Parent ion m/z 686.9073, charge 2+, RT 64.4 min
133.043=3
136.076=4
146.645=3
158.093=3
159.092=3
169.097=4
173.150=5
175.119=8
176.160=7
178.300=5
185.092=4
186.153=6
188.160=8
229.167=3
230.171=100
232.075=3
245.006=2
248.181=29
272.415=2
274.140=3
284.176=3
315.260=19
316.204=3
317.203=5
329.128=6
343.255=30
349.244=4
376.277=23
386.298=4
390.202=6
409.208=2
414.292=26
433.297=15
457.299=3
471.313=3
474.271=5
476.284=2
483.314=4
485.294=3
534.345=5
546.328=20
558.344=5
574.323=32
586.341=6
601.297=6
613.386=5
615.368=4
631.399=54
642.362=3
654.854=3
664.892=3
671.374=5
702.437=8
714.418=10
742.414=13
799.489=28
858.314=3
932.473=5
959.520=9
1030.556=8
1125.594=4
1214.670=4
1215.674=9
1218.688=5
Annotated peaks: 133.043 immonium C(cam) | 169.097 internal-PA | 230.171 tag ion | 232.075 internal-AC[Carbamidomethyl] | 315.260 a1 | 316.204 y4++ | 329.128 internal-AC[Carbamidomethyl]P | 343.255 b1 | 376.277 y1 | 386.298 a2 | 414.292 b2 | 433.297 y2 | 534.345 y3 | 546.328 a3 | 574.323 b3 | 613.386 y4-H2O | 631.399 y4 | 671.374 b4 | 702.437 y5 | 714.418 a5 | 742.414 b5 | 799.489 y6 | 959.520 y7 | 1030.556 y8
Likeliest peptide: [TMT6plex]-LAC[Carbamidomethyl]PAPTGK[TMT6plex] (near certain)
Calculated monoisotopic mass: 1371.7950 Da
Precursor error: +3.7 ppm
Intensity explained: 69%
Backbone bonds with an ion: 8 of 8
Protein's organism: Mus musculus
Observed mass: 1371.800 Da
Residues the ladder does not order: none

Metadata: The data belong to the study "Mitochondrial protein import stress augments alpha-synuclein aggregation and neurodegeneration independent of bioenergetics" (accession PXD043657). The sample under study is from Mus musculus. Recorded for this sample: material: spinal cord, Triton X-100 insoluble fraction; extract: 0.5% Triton X-100 insoluble fraction. For digestion, trypsin was used. Instrument | Orbitrap Fusion Lumos.